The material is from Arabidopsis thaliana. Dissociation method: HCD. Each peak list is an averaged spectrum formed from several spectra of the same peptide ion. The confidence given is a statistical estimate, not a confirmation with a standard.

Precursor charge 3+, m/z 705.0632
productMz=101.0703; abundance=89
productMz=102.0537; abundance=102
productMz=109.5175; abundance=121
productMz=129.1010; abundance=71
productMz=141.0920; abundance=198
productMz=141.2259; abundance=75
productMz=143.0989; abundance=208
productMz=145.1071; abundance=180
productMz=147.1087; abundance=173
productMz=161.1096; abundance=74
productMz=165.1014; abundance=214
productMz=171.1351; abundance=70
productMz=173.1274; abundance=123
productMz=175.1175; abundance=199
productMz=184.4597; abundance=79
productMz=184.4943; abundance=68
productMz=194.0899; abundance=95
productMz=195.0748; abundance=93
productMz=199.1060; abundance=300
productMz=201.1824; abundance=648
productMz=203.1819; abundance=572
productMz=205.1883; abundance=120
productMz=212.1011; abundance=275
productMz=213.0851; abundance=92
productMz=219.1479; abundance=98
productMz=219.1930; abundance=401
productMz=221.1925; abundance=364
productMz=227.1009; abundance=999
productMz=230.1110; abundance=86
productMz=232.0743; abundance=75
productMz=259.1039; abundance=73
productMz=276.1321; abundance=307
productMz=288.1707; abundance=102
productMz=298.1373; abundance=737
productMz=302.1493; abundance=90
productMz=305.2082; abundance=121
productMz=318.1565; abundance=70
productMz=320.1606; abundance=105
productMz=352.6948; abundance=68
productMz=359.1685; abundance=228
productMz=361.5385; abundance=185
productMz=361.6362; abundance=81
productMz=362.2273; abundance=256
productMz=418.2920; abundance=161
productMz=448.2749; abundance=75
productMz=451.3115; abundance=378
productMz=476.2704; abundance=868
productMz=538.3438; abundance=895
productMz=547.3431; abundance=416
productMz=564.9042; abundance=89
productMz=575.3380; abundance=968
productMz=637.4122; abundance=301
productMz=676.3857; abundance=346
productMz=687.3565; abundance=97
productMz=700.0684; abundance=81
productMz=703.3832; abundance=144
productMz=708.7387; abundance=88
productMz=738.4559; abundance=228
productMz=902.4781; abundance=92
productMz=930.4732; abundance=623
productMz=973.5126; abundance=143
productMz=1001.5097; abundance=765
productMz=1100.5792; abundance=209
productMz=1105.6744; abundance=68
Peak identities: 101.0703: immonium Q, 102.0537: immonium E, 298.1373: PEA internal, 305.2082: tag ion, 362.2273: b(1), 448.2749: a(2), 451.3115: y(1), 476.2704: b(2), 538.3438: y(2), 547.3431: a(3), 575.3380: b(3), 637.4122: y(3), 687.3565: b(4)-NH3, 738.4559: y(4), 902.4781: a(6), 930.4732: b(6), 973.5126: a(7), 1001.5097: b(7), 1100.5792: b(8)
Hits:
- (+304.21)-GNVEPEAVFQTVSK(+304.21)	99%
Chemical formula: C80[13C]14H153N23[15N]2O29 | Backbone bonds with an ion: 10 of 13 | Protein match: Copper transport protein CCH (CCH, O82089) | Position in protein: 46-59 | Protein's organism: Arabidopsis thaliana